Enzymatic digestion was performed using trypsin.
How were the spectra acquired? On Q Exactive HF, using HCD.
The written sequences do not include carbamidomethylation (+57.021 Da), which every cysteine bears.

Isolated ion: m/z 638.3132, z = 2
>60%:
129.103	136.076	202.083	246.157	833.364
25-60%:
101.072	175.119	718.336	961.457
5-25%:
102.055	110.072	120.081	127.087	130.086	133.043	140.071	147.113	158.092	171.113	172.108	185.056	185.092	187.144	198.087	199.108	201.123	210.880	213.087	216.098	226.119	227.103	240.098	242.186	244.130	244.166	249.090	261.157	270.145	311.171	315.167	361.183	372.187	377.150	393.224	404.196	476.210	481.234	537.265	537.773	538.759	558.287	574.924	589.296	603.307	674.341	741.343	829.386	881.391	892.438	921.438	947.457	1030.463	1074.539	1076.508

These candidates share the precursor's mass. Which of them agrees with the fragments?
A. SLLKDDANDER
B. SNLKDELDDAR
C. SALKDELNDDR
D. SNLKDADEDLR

B; SNLKDELDDAR. Matched fragment ions of the b and y series: 2 for A, 15 for B, 1 for C and 10 for D.

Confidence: almost certain
Identified fragments:
imm. E	102.055
y1-NH3	158.092
y1	175.119
b2-NH3	185.056
b2	202.083
internal LK	242.186
internal KD	244.130
y2	246.157
b3	315.167
y3	361.183
y4	476.210
y8++	481.234
y9++	537.773
b5	558.287
y5	589.296
y6	718.336
y7	833.364
y8	961.457
b9	1030.463
y9	1074.539